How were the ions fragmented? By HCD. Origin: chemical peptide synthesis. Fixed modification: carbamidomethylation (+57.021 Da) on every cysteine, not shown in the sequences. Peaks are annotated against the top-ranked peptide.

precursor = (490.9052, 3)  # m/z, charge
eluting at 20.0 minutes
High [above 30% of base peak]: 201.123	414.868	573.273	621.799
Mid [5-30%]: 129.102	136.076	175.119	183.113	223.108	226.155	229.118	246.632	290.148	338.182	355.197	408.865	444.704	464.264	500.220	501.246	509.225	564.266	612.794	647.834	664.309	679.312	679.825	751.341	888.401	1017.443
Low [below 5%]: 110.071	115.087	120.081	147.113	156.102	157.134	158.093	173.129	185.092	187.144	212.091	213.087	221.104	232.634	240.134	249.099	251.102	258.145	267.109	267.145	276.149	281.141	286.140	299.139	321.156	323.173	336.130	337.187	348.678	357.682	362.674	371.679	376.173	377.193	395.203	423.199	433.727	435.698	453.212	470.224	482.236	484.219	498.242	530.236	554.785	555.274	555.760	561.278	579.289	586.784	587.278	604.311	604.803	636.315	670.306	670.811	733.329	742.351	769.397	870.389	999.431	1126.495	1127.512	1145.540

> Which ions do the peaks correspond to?
imm H = 110.071; imm Y = 136.076; y1-NH3 = 158.093; y1 = 175.119; internal-DP-CO = 185.092; a2 = 201.123; internal-DP = 213.087; internal-SY-CO = 223.108; internal-PK = 226.155; b2 = 229.118; internal-KE-H2O = 240.134; internal-EH-H2O = 249.099; internal-SY = 251.102; internal-KE = 258.145; internal-EH = 267.109; y2-NH3 = 321.156; internal-PKE-H2O = 337.187; y2 = 338.182; internal-PKE = 355.197; y5 2+ = 376.173; b7-H2O 2+ = 395.203; y9 3+ = 414.868; y6-H2O 2+ = 435.698; y6 2+ = 444.704; y10 3+ = 453.212; internal-DPKE = 470.224; internal-KEHS = 482.236; y3-NH3 = 484.219; y7-H2O 2+ = 500.220; y3 = 501.246; y7 2+ = 509.225; y8-H2O 2+ = 564.266; y8 2+ = 573.273; internal-PKEHS = 579.289; y9-H2O 2+ = 612.794; y9 2+ = 621.799; y4 = 664.309; y10-H2O 2+ = 670.306; y10-H2O 2+ isotope = 670.811; y10 2+ = 679.312; y5-H2O = 733.329; internal-PKEHSY = 742.351; y5 = 751.341; y6-H2O = 870.389; y6 = 888.401; y7-H2O = 999.431; y7 = 1017.443; y8 = 1145.540

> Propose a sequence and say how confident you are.
LDPKEHSYYYR
Est. probability: 0.99